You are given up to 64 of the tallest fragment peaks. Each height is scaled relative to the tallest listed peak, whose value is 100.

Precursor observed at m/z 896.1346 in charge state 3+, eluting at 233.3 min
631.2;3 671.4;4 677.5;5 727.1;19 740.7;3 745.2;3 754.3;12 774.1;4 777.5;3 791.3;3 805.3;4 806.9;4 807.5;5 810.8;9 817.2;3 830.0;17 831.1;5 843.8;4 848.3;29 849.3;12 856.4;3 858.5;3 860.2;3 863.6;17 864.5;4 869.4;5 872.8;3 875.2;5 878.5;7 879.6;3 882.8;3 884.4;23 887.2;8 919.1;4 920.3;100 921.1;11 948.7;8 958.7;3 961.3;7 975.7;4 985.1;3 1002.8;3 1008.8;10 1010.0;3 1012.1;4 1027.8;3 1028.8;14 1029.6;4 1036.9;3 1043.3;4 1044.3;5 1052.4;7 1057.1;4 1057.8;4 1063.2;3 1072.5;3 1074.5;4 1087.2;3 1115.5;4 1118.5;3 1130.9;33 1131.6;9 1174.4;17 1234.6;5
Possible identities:
#1 [TMT6plex]-IDAAAPLDK[TMT6plex]VC[Carbamidomethyl]LIGC[Carbamidomethyl]GFSTGY, probability 99%
Mods: a TMT 6/10/11-plex tag on the N-terminus, a TMT 6/10/11-plex tag on K9, carbamidomethylation on C11 and carbamidomethylation on C15; Formula: C114[13C]8H194N26[15N]2O35S2; Theoretical neutral mass: 2685.3912 Da; Precursor mass error: -3.4 ppm; Bond coverage: 9 of 20; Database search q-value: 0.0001; Order taken from the database: I1-A5, P6-V10, G16-F17, T19-Y21
Peaks accounted for:
mz,ion
631.2,y6
671.4,b5
727.1,b10^2
791.3,y7
848.3,y8
849.3,y8 iso1
863.6,b12^2 or b7-18
920.3,b13^2
961.3,y9
1008.8,y16^2
1028.8,b15^2
1074.5,y10
1130.9,b17^2
1174.4,b18^2
1234.6,y11

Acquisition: The sample analysed here came from Rattus norvegicus. The sample: strain: Han Wistar (RjHan:WI); time: 12 weeks on diet; diet: CDAA and CSAA animals mixed in one TMT plex. For digestion, trypsin was used. Instrument: Orbitrap Fusion Lumos, CID. MS2 resolution: low (0.5 m/z tolerance).